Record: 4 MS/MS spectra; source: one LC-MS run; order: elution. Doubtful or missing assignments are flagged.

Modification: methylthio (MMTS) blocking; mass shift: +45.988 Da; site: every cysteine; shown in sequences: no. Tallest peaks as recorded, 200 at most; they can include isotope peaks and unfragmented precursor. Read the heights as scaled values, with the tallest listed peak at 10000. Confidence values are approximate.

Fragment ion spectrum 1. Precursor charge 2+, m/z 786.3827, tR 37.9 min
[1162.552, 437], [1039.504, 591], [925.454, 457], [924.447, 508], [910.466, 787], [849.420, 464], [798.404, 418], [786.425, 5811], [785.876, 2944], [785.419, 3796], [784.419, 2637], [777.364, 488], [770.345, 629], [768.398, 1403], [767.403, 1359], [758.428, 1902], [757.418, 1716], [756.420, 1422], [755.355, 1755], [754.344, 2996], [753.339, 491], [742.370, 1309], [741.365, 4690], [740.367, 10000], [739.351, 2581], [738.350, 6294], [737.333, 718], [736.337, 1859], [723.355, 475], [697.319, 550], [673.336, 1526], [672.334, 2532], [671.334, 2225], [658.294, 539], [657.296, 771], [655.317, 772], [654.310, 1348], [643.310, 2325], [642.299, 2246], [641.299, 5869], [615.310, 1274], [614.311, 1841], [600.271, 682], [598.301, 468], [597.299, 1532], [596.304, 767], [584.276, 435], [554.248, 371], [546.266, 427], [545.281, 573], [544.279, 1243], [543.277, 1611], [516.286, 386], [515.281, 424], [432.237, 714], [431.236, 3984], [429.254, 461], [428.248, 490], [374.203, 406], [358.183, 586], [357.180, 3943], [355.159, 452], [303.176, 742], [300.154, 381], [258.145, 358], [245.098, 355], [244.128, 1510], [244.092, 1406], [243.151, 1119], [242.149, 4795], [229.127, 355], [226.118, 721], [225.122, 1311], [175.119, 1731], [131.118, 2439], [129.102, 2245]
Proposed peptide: unknown

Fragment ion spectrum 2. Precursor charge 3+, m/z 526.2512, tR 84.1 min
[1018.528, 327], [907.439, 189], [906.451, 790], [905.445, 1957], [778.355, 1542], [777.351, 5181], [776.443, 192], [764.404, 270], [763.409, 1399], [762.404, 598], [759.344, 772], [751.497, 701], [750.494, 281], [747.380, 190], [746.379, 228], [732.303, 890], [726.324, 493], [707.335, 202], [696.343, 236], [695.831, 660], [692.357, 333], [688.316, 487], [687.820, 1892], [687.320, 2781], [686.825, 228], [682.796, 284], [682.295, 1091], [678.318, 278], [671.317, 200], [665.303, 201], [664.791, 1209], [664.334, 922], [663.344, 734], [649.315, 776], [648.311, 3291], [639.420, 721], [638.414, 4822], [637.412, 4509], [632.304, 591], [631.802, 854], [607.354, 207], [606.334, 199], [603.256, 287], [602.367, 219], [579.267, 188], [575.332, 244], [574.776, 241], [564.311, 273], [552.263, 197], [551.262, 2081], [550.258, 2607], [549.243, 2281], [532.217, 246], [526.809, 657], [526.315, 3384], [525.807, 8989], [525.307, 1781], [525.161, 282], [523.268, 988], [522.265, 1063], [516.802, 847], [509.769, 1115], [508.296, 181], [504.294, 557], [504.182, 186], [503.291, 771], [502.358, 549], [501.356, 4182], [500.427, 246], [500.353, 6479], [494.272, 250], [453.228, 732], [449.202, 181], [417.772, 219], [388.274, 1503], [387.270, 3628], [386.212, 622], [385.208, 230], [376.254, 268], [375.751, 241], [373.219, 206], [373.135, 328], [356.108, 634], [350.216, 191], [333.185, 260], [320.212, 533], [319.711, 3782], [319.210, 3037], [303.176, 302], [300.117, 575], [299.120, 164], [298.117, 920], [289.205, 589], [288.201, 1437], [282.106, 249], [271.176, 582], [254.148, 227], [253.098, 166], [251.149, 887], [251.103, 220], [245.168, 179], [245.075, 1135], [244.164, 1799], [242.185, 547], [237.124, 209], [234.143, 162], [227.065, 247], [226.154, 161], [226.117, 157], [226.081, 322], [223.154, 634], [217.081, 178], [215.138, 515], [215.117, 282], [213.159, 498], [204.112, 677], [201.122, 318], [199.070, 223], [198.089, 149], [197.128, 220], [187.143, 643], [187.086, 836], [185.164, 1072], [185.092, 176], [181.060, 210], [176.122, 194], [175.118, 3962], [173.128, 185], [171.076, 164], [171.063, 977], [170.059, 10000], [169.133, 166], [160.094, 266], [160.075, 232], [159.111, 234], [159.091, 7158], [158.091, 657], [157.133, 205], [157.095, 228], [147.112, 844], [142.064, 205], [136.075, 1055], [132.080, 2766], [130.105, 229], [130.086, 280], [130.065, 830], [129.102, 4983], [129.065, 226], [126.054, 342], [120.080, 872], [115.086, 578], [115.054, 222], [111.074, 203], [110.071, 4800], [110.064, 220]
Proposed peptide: not identified

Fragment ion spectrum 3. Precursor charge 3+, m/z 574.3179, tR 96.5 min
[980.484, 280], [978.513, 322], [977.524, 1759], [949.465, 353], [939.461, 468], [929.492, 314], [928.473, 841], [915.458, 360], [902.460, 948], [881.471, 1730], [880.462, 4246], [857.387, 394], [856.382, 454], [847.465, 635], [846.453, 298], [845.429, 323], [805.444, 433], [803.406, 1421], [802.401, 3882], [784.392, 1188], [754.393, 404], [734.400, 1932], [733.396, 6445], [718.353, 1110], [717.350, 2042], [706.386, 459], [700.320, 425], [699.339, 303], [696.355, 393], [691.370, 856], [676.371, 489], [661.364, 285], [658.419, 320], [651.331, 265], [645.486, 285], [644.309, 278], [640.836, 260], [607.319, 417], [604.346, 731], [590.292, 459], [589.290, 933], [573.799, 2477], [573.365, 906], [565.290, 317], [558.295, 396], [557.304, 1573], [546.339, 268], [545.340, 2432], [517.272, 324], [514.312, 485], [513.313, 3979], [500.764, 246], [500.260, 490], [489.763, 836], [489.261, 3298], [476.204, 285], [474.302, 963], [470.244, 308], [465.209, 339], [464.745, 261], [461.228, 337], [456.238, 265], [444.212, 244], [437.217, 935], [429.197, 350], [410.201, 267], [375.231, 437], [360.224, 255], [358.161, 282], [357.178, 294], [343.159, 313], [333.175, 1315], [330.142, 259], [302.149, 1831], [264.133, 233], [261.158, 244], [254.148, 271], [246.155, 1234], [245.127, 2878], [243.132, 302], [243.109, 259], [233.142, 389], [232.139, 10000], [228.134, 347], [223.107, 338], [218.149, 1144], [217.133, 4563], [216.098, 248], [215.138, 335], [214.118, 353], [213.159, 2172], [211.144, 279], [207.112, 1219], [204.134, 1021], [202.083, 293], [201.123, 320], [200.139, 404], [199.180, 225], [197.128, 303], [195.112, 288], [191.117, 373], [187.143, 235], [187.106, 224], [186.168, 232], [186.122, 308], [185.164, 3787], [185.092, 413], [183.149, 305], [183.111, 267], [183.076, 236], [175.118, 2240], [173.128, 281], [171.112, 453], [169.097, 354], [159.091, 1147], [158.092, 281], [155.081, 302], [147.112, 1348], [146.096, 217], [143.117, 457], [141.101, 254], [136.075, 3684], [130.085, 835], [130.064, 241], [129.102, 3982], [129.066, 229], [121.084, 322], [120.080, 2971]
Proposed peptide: INHLEVDQNIAVISR
Confidence: 75%
Other contenders: n/a
Peak annotations: 175.12 -> y1, 375.23 -> y3, 474.30 -> y4, 545.34 -> y5, 658.42 -> y6, 228.13 -> b2, 607.32 -> b5, 706.39 -> b6, 949.47 -> b8, 158.09 -> y1-NH3, 245.13 -> y2-NH3, 200.14 -> a2, 546.34 -> y5 M+1

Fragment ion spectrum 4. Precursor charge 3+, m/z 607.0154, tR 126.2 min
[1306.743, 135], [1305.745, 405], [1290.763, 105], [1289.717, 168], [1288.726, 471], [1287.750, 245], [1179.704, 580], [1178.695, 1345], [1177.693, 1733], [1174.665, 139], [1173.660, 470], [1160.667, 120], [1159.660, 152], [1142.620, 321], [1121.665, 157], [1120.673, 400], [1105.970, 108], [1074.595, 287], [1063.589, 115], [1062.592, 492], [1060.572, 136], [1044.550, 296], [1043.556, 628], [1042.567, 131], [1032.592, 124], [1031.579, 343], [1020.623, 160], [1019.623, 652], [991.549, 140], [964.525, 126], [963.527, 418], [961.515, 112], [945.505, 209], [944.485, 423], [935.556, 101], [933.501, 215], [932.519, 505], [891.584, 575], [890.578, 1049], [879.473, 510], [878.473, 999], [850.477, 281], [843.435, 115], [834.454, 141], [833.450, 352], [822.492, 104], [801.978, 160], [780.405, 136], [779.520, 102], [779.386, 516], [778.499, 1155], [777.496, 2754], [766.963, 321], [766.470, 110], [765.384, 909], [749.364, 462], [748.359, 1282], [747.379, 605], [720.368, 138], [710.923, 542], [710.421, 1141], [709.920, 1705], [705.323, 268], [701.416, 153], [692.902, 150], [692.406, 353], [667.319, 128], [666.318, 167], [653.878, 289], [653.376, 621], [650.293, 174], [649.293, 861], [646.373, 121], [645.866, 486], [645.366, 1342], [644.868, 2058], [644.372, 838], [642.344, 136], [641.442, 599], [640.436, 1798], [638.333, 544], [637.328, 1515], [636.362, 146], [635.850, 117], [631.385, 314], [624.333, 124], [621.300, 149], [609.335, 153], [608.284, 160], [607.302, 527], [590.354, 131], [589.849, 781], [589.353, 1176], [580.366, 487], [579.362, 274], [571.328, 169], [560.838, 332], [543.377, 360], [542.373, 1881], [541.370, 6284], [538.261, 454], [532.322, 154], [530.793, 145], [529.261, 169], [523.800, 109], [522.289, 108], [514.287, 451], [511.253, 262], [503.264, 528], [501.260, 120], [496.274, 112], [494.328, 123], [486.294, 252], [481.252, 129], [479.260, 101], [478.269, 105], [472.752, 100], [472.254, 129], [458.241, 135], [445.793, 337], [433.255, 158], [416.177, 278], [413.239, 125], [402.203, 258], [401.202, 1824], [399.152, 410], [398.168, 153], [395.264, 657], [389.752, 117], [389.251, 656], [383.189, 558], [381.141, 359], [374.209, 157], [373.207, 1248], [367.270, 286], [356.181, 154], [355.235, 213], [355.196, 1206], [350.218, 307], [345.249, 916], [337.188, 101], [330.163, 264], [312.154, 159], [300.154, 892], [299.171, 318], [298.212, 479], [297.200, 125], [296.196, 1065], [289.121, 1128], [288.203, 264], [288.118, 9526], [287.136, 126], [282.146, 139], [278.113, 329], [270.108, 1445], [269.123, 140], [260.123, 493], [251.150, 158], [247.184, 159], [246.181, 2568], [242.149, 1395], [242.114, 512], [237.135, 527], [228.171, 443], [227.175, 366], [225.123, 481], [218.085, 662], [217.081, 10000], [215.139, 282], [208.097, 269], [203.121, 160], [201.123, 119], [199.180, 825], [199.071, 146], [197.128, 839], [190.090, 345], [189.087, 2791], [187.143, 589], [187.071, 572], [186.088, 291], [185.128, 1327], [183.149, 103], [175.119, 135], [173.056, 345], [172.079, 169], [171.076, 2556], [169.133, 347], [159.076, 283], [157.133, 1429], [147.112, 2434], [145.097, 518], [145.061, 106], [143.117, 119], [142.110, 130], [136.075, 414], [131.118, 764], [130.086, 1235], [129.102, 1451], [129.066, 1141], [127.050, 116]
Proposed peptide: unidentified

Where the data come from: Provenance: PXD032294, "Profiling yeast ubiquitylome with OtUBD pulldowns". The sample derives from Saccharomyces cerevisiae. Yeast grown in YPD to mid-log phase and lysed by cryogrinding with NEM. Lysate was native or urea-denatured, then pulled down with OtUBD or control resin and eluted with glycine pH 2.5. Proteins were MMTS-alkylated, trypsin-digested and analysed by LC-MS/MS on a Q Exactive. Sample conditions: material: whole cell lysate, affinity pulldown eluate; medium: YPD; time: mid-exponential phase. Proteolysis was carried out with trypsin. The mass spectrometer was Q Exactive.